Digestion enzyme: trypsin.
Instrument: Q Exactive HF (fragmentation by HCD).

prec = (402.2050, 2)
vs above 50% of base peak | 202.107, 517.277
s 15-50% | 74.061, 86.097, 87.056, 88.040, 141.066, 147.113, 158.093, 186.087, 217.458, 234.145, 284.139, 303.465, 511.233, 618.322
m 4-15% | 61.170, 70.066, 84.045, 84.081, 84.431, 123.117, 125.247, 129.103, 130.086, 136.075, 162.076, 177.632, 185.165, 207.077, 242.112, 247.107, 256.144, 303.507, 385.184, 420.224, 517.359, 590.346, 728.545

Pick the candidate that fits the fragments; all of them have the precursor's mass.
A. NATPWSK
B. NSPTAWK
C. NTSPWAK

A, NATPWSK.

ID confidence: 0.99
What each peak is:
- immonium P, 70.066
- immonium T, 74.061
- immonium K-NH3, 84.081
- a1, 87.056
- y1-H2O, 129.103
- y1-NH3, 130.086
- y1, 147.113
- a2, 158.093
- b2, 186.087
- y2, 234.145
- y3, 420.224
- y4, 517.277
- y5, 618.322